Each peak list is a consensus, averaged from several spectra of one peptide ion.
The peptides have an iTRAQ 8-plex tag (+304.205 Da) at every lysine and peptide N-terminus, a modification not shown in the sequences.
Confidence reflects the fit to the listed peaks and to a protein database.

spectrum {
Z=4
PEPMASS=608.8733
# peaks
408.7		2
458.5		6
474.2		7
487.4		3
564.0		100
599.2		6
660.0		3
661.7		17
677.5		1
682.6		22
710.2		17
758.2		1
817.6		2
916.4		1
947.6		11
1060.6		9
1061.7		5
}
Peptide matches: {"SIPTIMIFVGGEKK": 0.90}
Modified residues: only the fixed ones
Explained intensity: 77%
Bond coverage: 5 of 13
Identified fragments:
m/z 408.7: b5++
m/z 458.5: y7+++
m/z 474.2: b6++
m/z 487.4: b2-H2O
m/z 564.0: y5++
m/z 682.6: b10++
m/z 947.6: b6
m/z 1060.6: b7
m/z 1061.7: b7 isotope

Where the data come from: Source species: Arabidopsis thaliana. The experiment used CID for fragmentation. Fragment tolerance: 0.5 m/z.